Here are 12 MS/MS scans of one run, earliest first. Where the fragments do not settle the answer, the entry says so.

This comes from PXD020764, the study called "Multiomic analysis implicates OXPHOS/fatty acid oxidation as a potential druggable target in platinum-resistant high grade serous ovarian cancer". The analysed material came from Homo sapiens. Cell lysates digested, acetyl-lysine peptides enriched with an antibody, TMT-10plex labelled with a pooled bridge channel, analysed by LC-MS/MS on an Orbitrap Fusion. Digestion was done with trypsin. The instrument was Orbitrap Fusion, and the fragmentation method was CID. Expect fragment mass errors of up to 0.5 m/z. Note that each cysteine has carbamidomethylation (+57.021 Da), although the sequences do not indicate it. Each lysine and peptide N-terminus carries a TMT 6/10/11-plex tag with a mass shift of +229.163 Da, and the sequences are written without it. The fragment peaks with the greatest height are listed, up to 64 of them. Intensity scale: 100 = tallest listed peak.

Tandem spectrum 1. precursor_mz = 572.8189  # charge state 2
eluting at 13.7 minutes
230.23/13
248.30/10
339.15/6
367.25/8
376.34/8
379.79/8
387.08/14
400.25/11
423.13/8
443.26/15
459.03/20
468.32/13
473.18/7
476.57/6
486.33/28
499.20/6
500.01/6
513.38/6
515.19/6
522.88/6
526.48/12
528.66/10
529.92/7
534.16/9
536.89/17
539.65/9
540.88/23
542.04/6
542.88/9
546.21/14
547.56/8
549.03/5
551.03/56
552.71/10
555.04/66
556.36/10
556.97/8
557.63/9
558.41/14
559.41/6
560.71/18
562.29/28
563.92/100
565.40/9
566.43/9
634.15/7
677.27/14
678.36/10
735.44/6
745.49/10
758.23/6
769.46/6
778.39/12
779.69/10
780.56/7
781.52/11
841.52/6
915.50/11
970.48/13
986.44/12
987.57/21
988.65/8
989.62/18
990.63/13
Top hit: HTPLYER [75%]
Peak identities:
mz,ion
367.25,b1
468.32,b2
562.29,y4-H2O
563.92,parent-H2O++
565.40,b3
677.27,y5
778.39,y6
841.52,b5
970.48,b6

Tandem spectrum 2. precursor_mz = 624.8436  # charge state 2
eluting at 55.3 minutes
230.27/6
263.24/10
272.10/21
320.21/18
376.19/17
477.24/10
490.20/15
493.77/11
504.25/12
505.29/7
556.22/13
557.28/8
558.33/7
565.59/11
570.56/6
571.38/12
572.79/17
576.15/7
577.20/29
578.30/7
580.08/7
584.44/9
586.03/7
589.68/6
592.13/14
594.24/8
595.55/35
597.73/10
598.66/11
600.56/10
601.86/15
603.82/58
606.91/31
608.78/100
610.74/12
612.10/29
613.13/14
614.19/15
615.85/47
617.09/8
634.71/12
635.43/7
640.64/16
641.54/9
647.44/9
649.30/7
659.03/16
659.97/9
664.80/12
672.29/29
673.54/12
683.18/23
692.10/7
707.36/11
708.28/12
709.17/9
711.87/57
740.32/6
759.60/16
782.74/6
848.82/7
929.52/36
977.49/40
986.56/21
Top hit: none found

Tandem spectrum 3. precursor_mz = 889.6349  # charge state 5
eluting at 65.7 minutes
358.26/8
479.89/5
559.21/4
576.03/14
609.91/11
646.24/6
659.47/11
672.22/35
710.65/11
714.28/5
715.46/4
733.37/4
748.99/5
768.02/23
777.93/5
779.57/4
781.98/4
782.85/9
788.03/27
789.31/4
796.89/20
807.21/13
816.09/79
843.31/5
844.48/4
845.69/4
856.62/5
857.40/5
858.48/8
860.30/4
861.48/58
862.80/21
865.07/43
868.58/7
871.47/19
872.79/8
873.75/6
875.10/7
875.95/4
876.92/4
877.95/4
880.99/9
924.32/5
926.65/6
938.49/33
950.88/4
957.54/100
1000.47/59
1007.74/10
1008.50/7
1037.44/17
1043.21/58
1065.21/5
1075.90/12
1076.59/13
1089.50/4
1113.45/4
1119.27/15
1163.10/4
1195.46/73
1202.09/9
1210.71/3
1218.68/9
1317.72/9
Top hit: unknown

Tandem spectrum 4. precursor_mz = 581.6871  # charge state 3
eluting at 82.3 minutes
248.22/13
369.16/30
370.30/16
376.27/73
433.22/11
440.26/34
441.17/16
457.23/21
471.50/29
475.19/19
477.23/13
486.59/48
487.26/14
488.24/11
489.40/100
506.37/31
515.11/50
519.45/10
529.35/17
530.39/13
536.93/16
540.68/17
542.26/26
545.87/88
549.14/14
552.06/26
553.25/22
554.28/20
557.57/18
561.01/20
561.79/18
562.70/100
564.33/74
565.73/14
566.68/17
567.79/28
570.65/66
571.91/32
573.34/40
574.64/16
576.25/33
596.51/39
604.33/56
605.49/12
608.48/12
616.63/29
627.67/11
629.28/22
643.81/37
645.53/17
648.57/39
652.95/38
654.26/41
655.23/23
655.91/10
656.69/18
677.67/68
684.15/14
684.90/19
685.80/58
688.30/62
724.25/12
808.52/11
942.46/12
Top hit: none found

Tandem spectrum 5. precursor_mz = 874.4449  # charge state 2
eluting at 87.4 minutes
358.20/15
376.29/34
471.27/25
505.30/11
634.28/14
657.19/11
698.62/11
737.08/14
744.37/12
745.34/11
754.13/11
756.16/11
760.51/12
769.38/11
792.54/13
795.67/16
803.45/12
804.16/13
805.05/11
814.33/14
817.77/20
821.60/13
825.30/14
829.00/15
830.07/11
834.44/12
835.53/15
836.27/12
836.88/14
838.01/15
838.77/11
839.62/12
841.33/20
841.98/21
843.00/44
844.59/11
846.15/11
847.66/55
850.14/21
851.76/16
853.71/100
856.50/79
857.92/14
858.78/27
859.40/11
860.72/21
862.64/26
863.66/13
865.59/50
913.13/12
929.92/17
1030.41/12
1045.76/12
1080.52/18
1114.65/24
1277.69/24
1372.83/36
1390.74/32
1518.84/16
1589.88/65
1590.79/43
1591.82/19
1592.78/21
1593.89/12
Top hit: no confident match

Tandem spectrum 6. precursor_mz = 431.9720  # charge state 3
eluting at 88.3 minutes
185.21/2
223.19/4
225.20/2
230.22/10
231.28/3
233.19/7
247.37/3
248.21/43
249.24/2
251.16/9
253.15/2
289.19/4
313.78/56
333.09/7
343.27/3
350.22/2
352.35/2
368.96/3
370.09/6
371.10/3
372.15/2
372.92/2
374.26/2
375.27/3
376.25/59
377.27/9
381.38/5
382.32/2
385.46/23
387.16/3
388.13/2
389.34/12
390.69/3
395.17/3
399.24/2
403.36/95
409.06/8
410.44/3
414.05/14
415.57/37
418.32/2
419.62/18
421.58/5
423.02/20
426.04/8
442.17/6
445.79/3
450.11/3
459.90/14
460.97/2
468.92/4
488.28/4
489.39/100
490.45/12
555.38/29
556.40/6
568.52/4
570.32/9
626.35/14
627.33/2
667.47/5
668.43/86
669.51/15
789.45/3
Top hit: ILVLHLK [40%] or LIVIHLK [40%] or VLILHLK [10%]
Peak identities (top candidate):
mz,ion
313.78,y3++
343.27,b1
376.25,y1
377.27,y1 M+1
403.36,b5++
419.62,y5++
426.04,parent-H2O+++
459.90,b6++
489.39,y2
490.45,y2 M+1
555.38,b3
556.40,b3 M+1
626.35,y3
627.33,y3 M+1
668.43,b4
669.51,b4 M+1

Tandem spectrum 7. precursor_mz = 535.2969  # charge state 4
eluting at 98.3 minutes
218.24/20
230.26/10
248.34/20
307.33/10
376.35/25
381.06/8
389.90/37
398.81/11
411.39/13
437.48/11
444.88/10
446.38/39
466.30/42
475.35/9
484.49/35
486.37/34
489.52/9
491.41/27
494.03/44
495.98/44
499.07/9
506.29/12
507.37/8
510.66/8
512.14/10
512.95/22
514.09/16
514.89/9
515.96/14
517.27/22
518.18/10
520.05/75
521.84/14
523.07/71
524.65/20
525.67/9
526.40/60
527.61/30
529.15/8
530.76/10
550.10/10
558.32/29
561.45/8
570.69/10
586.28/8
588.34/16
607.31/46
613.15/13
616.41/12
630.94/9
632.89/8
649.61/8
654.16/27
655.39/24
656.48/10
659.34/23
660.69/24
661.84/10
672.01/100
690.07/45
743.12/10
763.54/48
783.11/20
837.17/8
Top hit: not identified

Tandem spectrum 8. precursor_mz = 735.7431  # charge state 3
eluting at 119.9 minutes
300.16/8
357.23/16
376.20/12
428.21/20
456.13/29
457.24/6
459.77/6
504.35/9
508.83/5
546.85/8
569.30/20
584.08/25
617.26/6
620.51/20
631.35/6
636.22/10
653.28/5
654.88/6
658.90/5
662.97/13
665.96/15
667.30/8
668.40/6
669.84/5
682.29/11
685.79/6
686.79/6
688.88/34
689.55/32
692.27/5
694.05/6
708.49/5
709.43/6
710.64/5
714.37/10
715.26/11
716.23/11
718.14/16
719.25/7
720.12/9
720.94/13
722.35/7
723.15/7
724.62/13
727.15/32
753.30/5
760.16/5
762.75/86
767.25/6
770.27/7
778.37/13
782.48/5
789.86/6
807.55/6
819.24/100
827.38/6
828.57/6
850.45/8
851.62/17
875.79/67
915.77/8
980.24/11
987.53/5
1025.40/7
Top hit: no peptide assigned

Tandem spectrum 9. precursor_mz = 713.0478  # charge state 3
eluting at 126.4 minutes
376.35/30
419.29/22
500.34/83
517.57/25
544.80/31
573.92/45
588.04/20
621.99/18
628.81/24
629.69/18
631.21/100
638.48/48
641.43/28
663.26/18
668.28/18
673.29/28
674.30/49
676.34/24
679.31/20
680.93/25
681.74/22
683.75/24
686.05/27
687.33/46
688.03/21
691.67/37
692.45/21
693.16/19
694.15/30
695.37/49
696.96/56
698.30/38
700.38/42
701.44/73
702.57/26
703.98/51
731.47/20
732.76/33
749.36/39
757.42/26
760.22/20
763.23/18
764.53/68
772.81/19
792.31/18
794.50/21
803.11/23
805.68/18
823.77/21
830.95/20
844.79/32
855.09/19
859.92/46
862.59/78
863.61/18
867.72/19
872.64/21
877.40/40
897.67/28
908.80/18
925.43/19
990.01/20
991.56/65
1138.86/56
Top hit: LYVGSLHFNITEDMLR [98%]
Error: -1.2 ppm
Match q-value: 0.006
Peak identities:
mz,ion
419.29,y3
500.34,b7++
544.80,y14+++
573.92,b8++
621.99,b9-H2O++
631.21,b9++
638.48,y10++
663.26,y5
687.33,b10++
731.47,b5-H2O
749.36,b5
764.53,y6
859.92,b13++
862.59,b6
863.61,b6 M+1
877.40,y7
925.43,b14++
991.56,y8
1138.86,y9

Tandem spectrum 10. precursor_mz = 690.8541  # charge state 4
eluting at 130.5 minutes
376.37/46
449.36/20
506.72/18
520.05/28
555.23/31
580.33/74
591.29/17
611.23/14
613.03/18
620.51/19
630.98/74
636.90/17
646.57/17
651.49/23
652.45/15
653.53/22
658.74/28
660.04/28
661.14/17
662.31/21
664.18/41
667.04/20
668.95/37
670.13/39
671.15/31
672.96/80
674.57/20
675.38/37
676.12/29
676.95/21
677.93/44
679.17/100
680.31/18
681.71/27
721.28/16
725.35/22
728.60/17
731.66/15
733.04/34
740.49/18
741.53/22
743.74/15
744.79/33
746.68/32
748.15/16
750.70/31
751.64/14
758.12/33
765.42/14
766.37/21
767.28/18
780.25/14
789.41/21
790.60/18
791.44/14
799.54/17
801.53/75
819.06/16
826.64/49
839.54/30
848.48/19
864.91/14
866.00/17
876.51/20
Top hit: EQFLQYAYDITFDPDTAHK [75%]
Peak identities:
mz,ion
376.37,y1
630.98,y9++
744.79,y11++
750.70,b10++
801.53,b11++ or y18+++
826.64,y12++

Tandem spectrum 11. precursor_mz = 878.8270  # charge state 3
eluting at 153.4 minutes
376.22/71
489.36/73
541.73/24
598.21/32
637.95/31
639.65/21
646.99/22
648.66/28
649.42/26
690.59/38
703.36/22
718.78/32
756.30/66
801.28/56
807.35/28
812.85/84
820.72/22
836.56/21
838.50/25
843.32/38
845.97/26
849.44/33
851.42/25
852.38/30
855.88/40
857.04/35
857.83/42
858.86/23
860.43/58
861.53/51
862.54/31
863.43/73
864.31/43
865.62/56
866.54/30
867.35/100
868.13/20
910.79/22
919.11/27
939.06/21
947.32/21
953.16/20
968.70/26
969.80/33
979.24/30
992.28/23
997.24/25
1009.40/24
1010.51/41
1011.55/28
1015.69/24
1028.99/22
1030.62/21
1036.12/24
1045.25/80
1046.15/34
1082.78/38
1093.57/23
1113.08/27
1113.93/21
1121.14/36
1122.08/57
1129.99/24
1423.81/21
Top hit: ILATGANVILTTGGIDDMCLK [90%]
Error: +2.0 ppm
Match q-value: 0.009
Peak identities:
mz,ion
376.22,y1
489.36,y2
598.21,b10++
690.59,b12-H2O++
756.30,b6 or b14++
812.85,b15++
852.38,b7-H2O
919.11,b17-H2O++
1010.51,y6
1011.55,y6 M+1
1082.78,b9
1121.14,b20-H2O++
1129.99,b20++

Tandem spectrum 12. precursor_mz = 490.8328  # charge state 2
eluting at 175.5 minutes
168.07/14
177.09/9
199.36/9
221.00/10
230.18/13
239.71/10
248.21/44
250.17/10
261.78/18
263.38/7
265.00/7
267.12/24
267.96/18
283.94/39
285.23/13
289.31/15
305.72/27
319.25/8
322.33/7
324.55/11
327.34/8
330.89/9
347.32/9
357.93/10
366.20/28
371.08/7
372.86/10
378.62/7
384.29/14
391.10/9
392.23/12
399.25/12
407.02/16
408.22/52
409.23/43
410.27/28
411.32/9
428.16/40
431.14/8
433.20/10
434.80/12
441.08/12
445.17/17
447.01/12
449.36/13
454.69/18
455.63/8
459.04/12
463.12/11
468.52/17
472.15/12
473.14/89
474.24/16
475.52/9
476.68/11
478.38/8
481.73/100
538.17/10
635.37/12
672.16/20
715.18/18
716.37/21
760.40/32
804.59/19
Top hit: no confident match